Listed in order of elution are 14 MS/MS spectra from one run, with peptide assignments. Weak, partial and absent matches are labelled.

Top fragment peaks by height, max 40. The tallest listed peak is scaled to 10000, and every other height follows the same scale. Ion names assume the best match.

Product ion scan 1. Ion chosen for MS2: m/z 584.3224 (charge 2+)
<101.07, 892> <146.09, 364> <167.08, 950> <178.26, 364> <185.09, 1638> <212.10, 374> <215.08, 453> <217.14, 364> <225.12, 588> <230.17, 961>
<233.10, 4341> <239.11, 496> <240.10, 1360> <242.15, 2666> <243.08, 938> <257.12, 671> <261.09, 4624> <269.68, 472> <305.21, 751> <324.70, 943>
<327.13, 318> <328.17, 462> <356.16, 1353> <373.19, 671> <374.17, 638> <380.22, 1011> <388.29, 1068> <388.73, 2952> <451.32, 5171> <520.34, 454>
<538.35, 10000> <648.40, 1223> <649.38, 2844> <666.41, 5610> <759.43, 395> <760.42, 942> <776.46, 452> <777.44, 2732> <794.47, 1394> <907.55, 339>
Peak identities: y1 +K(+304.21) = 451.32, y2 +S = 538.35, y3 +Q = 666.41, y4 +Q = 794.47, y5 +L = 907.55, b2 +EM = 261.09, b3 +L = 374.17, y2-H2O = 520.34, y3-H2O = 648.40, y3-NH3 = 649.38, y4-H2O = 776.46, y4-NH3 = 777.44, y4-H2O 2+ = 388.73, b2-H2O = 243.08, b3-H2O = 356.16, a2 = 233.10, int. LQ = 242.15, int. QQ = 257.12, int. MLQ = 373.19, immonium Q = 101.07, intact tag = 305.21
Likeliest peptide: EMLQQSK(+304.21)
Assignment confidence: 99%
Other possibilities: none
Theoretical neutral mass: 1166.6290 Da

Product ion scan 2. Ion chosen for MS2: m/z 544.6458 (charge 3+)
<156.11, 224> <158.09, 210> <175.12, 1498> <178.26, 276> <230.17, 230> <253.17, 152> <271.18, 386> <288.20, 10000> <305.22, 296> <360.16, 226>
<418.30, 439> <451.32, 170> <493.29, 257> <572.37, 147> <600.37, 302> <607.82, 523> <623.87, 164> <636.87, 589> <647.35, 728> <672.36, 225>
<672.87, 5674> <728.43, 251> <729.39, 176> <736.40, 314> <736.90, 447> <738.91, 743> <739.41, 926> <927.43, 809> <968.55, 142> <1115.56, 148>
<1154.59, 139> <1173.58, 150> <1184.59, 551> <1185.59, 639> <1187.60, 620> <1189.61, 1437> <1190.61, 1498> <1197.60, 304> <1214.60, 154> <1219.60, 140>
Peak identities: y1 +R = 175.12, y2 +I = 288.20, y5 +PFD = 647.35, y10 2+ = 607.82, b1 +(+304.21)-L = 418.30, b3 +E(-18.01)A = 600.37, b4 +Q = 728.43, b6 2+ +TR = 493.29, b9 2+ +PFD = 672.87, y1-NH3 = 158.09, y2-NH3 = 271.18, y10-NH3 = 1197.60, b6-NH3 = 968.55, a3 = 572.37, int. PFD = 360.16, intact tag = 305.22
Likeliest peptide: (+304.21)-LE(-18.01)AQTRPFDIR
Assignment confidence: 85%
Other possibilities: something else (15%)
Theoretical neutral mass: 1630.9116 Da | From protein: Myosin-6 (Myh6, Q02566) | Species: Mus musculus

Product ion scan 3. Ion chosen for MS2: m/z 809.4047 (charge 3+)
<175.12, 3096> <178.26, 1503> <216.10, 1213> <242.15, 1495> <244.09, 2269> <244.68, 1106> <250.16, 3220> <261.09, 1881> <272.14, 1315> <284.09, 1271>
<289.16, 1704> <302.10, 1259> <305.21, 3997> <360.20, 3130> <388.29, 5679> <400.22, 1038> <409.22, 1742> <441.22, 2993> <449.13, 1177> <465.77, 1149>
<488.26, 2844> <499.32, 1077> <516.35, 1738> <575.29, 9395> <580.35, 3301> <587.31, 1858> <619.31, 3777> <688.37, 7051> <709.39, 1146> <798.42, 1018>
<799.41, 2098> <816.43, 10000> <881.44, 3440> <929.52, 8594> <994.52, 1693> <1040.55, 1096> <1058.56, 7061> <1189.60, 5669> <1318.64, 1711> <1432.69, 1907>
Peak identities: y1 +R = 175.12, y2 +N = 289.16, y3 +A = 360.20, y4 +Q = 488.26, y5 +S = 575.29, y6 +L = 688.37, y7 +Q = 816.43, y8 +I = 929.52, y9 +E = 1058.56, y10 +M = 1189.60, y11 +E = 1318.64, y12 +N = 1432.69, b2 +K(+304.21)M(+15.99) = 580.35, b3 +E = 709.39, b5 +GD = 881.44, b5 2+ = 441.22, b6 +L = 994.52, b8 2+ +NE = 619.31, y2-NH3 = 272.14, y7-H2O = 798.42, y7-NH3 = 799.41, y9-H2O = 1040.55, b2-CH4SO = 516.35, int. SQ = 216.10, int. IQ = 242.15, int. NE = 244.09, int. EM = 261.09, int. EGD-H2O = 284.09, int. EGD = 302.10, int. LSQA = 400.22, int. M(+15.99)EGD = 449.13, intact tag = 305.21
Likeliest peptide: K(+304.21)M(+15.99)EGDLNEMEIQLSQANR
Assignment confidence: 85%
Other possibilities: (+304.21)-KM(+15.99)EGDLNEMEIQLSQANR (10%)
The fragments leave the site open.
Theoretical neutral mass: 2425.1902 Da

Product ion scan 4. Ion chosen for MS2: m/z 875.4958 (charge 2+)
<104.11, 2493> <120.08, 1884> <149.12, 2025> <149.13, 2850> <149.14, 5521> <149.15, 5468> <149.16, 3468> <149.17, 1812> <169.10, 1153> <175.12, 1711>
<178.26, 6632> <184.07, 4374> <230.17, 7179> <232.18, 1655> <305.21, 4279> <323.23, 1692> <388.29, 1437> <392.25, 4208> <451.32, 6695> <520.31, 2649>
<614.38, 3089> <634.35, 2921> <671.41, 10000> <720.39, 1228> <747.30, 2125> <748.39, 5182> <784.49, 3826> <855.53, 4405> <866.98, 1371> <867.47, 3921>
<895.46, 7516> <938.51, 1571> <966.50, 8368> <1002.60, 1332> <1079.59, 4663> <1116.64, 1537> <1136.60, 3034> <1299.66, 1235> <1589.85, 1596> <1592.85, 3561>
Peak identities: y1 +K(+304.21) = 451.32, y2 +Y = 614.38, y3 +G = 671.41, y4 +L = 784.49, y5 +A = 855.53, y6 +F = 1002.60, y7 +N = 1116.64, b1 +(+304.21)-S = 392.25, b2 +Q = 520.31, b3 +N = 634.35, b4 +N = 748.39, b5 +F = 895.46, b6 +A = 966.50, b7 +L = 1079.59, b8 +G = 1136.60, b9 +Y = 1299.66, a4 = 720.39, a5 = 867.47, a6 = 938.51, prec-NH3 2+ = 866.98, immonium F = 120.08, intact tag = 305.21
Likeliest peptide: (+304.21)-SQNNFALGYK(+304.21)
Assignment confidence: 99%
Other possibilities: none
Theoretical neutral mass: 1748.9707 Da | From protein: Non-selective voltage-gated ion channel VDAC3 (Vdac3, Q60931) | Species: Mus musculus

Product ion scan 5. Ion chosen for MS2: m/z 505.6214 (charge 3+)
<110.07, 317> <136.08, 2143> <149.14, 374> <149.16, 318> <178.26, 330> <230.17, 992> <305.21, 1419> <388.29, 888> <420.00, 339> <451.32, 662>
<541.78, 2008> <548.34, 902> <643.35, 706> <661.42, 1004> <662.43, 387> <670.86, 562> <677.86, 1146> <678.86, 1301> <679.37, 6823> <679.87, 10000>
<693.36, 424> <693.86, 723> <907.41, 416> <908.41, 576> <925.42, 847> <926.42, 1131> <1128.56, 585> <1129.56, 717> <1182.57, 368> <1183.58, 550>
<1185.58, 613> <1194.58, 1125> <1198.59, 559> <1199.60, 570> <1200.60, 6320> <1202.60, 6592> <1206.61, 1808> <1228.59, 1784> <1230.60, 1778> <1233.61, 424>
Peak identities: none made
Likeliest peptide: unidentified

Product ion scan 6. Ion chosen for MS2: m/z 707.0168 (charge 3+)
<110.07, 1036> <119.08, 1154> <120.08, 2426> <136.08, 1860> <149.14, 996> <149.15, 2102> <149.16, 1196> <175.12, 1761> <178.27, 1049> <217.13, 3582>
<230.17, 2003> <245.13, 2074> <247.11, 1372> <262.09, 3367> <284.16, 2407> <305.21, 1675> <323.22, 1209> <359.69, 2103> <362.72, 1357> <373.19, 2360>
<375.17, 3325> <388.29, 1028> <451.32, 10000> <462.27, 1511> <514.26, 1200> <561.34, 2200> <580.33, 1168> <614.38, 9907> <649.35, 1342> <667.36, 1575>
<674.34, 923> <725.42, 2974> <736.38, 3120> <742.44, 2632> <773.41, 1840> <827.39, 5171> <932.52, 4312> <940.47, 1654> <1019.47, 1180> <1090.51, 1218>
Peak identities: y1 +K(+304.21) = 451.32, y2 +Y = 614.38, y3 +Q = 742.44, b2 +TC(+57.02) = 262.09, b3 +L = 375.17, y3-NH3 = 725.42, int. PFQ = 373.19, immonium F = 120.08, immonium Y = 136.08, intact tag = 305.21
Likeliest peptide: TC(+57.02)LLNETGDEPFQYK(+304.21)
Assignment confidence: 85%
Other possibilities: something else (15%)
Theoretical neutral mass: 2118.0264 Da

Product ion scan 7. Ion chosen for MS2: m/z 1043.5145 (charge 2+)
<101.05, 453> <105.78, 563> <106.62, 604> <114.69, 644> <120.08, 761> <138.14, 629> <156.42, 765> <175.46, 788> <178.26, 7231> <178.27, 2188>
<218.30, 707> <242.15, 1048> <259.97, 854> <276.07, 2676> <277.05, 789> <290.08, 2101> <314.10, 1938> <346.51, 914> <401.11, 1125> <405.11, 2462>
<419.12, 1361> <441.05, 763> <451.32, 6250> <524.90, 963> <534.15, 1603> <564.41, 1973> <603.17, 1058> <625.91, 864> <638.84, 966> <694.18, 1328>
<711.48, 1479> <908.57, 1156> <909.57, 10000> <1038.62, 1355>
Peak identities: y1 +K(+304.21) = 451.32, y2 +I = 564.41, y3 +F = 711.48, y5 +PT = 909.57, y6 +E = 1038.62, b2 +DC(+57.02) = 276.07, b3 +E = 405.11, b4 +E = 534.15, b5 +C(+57.02) = 694.18, int. IQ = 242.15, int. C(+57.02)E = 290.08, int. C(+57.02)EE-H2O = 401.11, int. C(+57.02)EE = 419.12, immonium F = 120.08
Likeliest peptide: DC(+57.02)EEC(+57.02)IQLEPTFIK(+304.21)
Assignment confidence: 99%
Other possibilities: none
Theoretical neutral mass: 2085.0083 Da | From protein: Stress-induced-phosphoprotein 1 (Stip1, Q60864) | Species: Mus musculus

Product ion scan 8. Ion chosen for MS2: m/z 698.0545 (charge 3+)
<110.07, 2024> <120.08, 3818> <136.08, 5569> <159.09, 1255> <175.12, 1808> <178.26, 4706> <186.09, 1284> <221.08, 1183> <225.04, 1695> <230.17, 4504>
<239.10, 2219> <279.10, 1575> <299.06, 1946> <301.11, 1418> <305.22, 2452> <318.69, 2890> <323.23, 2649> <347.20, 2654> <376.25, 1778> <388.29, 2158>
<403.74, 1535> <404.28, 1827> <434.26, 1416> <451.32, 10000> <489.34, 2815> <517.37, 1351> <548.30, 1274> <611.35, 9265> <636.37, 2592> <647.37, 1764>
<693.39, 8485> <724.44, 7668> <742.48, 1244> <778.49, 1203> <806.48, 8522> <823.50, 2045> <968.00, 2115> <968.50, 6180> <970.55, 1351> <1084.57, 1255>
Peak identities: y1 +K(+304.21) = 451.32, y2 +C(+57.02) = 611.35, y3 +L = 724.44, y4 +V = 823.50, b1 +(+304.21)-A = 376.25, b2 +L = 489.34, b3 +M(+15.99) = 636.37, b4 +G = 693.39, b5 +L = 806.48, b7 +YN(+0.98) = 1084.57, y4-NH3 2+ = 403.74, b5-CH4SO = 742.48, a5 = 778.49, int. GQ = 186.09, int. YN(+0.98) = 279.10, int. N(+0.98)GQ = 301.11, immonium Y = 136.08, intact tag = 305.22
Likeliest peptide: (+304.21)-ALM(+15.99)GLYN(+0.98)GQVLC(+57.02)K(+304.21)
Assignment confidence: 98%
Other possibilities: none
Theoretical neutral mass: 2091.1354 Da | From protein: Trifunctional enzyme subunit alpha, mitochondrial (Hadha, Q8BMS1) | Species: Mus musculus

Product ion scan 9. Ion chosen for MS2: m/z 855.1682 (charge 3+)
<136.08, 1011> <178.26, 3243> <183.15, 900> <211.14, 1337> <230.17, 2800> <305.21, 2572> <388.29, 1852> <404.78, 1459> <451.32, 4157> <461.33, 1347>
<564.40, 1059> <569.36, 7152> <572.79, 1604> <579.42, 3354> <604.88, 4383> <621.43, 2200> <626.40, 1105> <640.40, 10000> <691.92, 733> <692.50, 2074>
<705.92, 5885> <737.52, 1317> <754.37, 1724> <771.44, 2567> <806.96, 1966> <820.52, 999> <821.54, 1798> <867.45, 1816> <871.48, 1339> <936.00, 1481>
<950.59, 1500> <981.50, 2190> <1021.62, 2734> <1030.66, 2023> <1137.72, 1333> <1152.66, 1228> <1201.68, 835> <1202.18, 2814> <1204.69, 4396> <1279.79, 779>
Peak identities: y1 +K(+304.21) = 451.32, y2 +L = 564.40, y6 = 1021.62, b1 +(+304.21)-K(+304.21) = 737.52, b2 2+ +A = 404.78, b3 2+ +I = 461.33, b5 +ES = 1137.72, b5 2+ = 569.36, intact tag = 305.21
Likeliest peptide: (+304.21)-K(+304.21)AIESM(+15.99)EQQLSELK(+304.21) selected as M+1
Assignment confidence: 90%
Other possibilities: none
Theoretical neutral mass: 2561.4556 Da | From protein: Nucleoprotein TPR (Tpr, F6ZDS4) | Species: Mus musculus

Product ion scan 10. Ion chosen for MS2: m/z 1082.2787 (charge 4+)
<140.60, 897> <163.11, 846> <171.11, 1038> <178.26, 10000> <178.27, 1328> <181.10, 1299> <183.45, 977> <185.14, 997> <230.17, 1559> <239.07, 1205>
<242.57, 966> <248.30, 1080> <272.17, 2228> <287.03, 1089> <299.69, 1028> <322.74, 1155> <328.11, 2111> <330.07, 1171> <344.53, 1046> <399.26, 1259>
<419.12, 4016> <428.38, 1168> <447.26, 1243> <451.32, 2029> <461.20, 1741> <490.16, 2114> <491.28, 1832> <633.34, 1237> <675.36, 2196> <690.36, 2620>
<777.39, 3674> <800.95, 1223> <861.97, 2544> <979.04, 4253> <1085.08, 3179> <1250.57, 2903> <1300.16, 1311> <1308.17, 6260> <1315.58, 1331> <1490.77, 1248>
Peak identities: y2 +PR = 272.17, y14 2+ = 800.95, y17 2+ +WAV = 979.04, y19 2+ +PD = 1085.08, y23 2+ = 1308.17, b2 +(+304.21)-GE = 491.28, b4 +PS = 675.36, b9 = 1250.57, int. PTFD = 461.20
Likeliest peptide: (+304.21)-GEPSTSEEEPTFDPGYEPDWAVISTVRPQPHLAEPR selected as M+1
Assignment confidence: 60%
Other possibilities: something else (40%)

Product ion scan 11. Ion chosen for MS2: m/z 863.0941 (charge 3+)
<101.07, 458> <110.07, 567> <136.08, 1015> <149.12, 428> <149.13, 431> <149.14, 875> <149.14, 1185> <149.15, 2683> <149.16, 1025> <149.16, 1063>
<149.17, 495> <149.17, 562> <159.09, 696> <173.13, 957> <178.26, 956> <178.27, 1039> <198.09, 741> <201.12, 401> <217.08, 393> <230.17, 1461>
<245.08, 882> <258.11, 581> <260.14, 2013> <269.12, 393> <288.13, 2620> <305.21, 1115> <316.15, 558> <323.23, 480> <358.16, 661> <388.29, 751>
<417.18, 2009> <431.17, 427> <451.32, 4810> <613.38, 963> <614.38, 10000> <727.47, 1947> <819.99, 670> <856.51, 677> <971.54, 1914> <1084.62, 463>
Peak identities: y1 +K(+304.21) = 451.32, y2 +Y = 614.38, y3 +I = 727.47, y4 +E = 856.51, y5 +D = 971.54, y6 +I = 1084.62, b2 +TW = 288.13, b3 +E = 417.18, a2 = 260.14, int. SI-CO = 173.13, int. SI = 201.12, int. DE-CO = 217.08, int. DE = 245.08, int. QE = 258.11, int. SID = 316.15, int. IDE = 358.16, int. ANNM = 431.17, immonium Q = 101.07, immonium Y = 136.08, immonium W = 159.09, intact tag = 305.21
Likeliest peptide: TWELANNMQEAQSIDEIYK(+304.21)
Assignment confidence: 90%
Other possibilities: none
Theoretical neutral mass: 2586.2597 Da | From protein: COP9 signalosome complex subunit 5 (Cops5, O35864) | Species: Mus musculus

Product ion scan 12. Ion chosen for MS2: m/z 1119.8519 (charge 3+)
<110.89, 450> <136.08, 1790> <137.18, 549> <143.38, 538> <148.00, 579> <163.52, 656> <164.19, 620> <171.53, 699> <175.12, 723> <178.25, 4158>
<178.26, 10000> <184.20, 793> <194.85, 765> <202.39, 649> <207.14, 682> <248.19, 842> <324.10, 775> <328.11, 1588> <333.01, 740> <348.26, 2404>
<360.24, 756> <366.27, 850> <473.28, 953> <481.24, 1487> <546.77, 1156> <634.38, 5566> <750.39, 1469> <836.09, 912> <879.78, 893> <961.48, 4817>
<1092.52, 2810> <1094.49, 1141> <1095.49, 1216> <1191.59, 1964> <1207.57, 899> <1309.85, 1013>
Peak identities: y1 +R = 175.12, y4 +NLA = 473.28, y6 +NY = 750.39, y9 +DND = 1094.49, b3 +(+304.21)-TLD = 634.38, b6 +PDD = 961.48, b8 +M(+15.99)V = 1207.57, int. DPD = 328.11, immonium Y = 136.08, y9 isotope = 1095.49
Likeliest peptide: (+304.21)-TLDPDDM(+15.99)VYC(+57.02)GVYDNALDNDNYNLAR selected as M+1
Assignment confidence: 85%
Other possibilities: something else (15%)
Theoretical neutral mass: 3355.4934 Da | From protein: Glycogen debranching enzyme (Agl, F8VPN4) | Species: Mus musculus

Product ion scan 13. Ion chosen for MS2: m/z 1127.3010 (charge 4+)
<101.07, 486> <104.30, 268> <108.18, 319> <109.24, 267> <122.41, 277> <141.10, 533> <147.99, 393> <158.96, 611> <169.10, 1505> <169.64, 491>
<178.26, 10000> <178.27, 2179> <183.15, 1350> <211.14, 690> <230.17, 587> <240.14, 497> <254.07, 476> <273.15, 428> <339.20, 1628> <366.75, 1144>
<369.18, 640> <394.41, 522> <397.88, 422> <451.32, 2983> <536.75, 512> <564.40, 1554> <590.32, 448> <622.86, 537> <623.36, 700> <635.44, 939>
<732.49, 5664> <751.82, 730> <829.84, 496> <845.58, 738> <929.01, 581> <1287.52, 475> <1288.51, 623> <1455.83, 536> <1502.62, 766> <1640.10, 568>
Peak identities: y1 +K(+304.21) = 451.32, y2 +I = 564.40, y3 +A = 635.44, y4 +P = 732.49, y4 2+ = 366.75, y5 +L = 845.58, b9 = 1502.62, int. PAA = 240.14, int. PLQ = 339.20, int. PAAE = 369.18, immonium Q = 101.07
Likeliest peptide: (+304.21)-FEEC(+57.02)C(+57.02)QENTPMNIFMC(+57.02)TYFM(+15.99)PAAEPLQLPAIK(+304.21) selected as M+1
Assignment confidence: 20%
Other possibilities: (+304.21)-FEEC(+57.02)C(+57.02)QENTPM(+15.99)NIFMC(+57.02)TYFMPAAEPLQLPAIK(+304.21) selected as M+1 (15%); (+304.21)-FEEC(+57.02)C(+57.02)QENTPMNIFM(+15.99)C(+57.02)TYFMPAAEPLQLPAIK(+304.21) selected as M+1 (15%); something else (50%)
The fragments leave the site open.

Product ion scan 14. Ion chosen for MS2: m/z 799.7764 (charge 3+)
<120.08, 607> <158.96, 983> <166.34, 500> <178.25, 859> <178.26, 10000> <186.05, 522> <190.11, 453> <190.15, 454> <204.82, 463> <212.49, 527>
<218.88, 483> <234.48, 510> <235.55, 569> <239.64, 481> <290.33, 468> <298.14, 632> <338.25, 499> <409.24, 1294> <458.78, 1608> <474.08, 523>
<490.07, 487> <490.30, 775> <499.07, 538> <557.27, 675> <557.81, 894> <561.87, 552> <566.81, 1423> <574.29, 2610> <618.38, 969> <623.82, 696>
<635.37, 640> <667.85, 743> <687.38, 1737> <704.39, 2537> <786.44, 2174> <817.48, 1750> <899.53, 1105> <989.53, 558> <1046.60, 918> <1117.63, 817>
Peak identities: y5 = 574.29, y6 +I = 687.38, y7 +V = 786.44, y8 +L = 899.53, y9 +F = 1046.60, y10 +A = 1117.63, b2 +(+304.21)-GQ = 490.30, b4 +VD = 704.39, b5 +L = 817.48, y5-NH3 = 557.27, y11-H2O 2+ = 623.82, immonium F = 120.08
Likeliest peptide: (+304.21)-GQVDLVDTM(+15.99)AFLVIPNSTR selected as M+1
Assignment confidence: 90%
Other possibilities: none
Theoretical neutral mass: 2395.2742 Da | From protein: Titin (Ttn, A2ASS6) | Species: Mus musculus

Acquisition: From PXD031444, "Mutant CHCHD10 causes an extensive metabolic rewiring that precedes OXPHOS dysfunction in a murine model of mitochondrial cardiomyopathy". The sample material stems from Mus musculus. Recorded for this sample: material: heart. The sample was digested using trypsin. Data were collected with HCD fragmentation on Orbitrap Fusion Lumos.